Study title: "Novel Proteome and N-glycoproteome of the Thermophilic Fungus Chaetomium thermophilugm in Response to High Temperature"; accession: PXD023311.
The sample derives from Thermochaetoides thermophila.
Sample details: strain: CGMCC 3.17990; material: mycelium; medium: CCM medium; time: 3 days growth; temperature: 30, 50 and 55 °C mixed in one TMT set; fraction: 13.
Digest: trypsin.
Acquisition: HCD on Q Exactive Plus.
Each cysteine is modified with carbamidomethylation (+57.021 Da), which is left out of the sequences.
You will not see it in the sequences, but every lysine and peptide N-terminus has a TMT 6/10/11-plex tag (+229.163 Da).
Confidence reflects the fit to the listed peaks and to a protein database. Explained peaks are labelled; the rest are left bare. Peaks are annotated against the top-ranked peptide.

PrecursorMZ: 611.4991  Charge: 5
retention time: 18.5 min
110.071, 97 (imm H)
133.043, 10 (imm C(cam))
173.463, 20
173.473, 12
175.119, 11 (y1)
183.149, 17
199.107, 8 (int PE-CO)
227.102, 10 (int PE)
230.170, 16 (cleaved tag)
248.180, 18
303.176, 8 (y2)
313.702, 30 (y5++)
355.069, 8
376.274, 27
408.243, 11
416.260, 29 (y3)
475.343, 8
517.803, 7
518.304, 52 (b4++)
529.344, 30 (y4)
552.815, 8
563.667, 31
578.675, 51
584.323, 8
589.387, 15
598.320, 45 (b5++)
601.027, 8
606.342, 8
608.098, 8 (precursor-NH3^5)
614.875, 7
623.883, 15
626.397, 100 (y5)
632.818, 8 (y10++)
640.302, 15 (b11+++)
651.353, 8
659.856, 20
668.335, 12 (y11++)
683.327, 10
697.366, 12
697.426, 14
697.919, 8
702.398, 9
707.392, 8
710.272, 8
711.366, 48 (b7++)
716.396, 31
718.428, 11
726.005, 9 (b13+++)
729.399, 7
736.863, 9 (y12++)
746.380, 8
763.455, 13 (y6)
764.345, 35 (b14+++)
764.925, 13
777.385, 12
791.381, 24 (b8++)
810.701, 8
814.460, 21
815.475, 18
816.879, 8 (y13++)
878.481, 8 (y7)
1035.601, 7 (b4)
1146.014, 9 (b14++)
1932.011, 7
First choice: KWFDCPECHAEQEDHPLLQR (firm, 99%)
PTMs: only the fixed ones | Calculated mass: 3052.4689 Da | Share of listed intensity explained: 56% | Bonds covered: 14 of 19 | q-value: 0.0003 | From protein: CHY-type domain-containing protein (CTHT_0069860, G0SHF7) | Location: 19-38 | Residues the ladder does not order: K1-D4, P6-E7, Q12-E13